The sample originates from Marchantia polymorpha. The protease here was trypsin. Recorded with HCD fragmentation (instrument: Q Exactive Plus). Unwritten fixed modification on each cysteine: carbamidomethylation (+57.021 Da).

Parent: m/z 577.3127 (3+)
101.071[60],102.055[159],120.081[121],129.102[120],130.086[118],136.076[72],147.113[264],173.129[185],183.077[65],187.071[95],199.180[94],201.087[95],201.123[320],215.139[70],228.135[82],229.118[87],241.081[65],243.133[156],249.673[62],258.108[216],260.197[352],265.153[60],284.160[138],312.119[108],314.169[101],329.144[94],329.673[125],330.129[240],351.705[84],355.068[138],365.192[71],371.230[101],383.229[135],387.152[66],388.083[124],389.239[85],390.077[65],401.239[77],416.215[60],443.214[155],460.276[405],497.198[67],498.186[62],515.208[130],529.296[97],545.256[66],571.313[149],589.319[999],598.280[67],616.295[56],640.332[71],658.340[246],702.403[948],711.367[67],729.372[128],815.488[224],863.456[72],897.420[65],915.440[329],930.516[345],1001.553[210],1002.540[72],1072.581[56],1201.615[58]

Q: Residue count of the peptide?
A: Peptide length = 16 residues.

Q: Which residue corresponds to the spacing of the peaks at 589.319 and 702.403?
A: The gap amounts to 113.084; the matching residue is leucine or isoleucine (L/I) at residue mass 113.084.

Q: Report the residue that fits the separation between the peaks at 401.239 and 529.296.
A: Between the peaks lies a gap of 128.057, matching glutamine (Q), for which the residue mass is 128.059.

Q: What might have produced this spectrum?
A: ISTVQEAADLIEAEIK
How sure: firm, 99%

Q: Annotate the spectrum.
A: 147.113 y_1; 260.197 y_2; 389.239 y_3; 460.276 y_4; 589.319 y_5; 702.403 y_6; 351.705 y_6 2+; 815.488 y_7; 930.516 y_8; 1001.553 y_9; 1072.581 y_10; 201.123 b_2; 401.239 b_4; 529.296 b_5; 658.340 b_6; 729.372 b_7; 915.440 b_9; 129.102 y_1-H2O; 130.086 y_1-NH3; 371.230 y_3-H2O; 284.160 b_3-H2O; 383.229 b_4-H2O; 640.332 b_6-H2O; 711.367 b_7-H2O; 173.129 a_2; 571.313 parent-H2O 3+; 183.077 EA-H2O internal; 187.071 AD internal; 201.087 EA internal; 215.139 IE-CO internal; 228.135 VQ internal; 229.118 DL internal; 243.133 IE internal; 258.108 QE internal; 312.119 EAE-H2O internal; 314.169 IEA internal; 329.144 QEA internal; 330.129 EAE internal; 387.152 EAAD internal; 416.215 STVQ internal; 443.214 IEAE internal; 101.071 Imm-Q; 102.055 Imm-E

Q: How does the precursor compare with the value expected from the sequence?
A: The calculated m/z is 577.3121, so the error is +1.0 ppm.

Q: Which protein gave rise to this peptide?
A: Acyl carrier protein (AXG93_4697s1140, A0A176VNJ3), residues 116 to 131.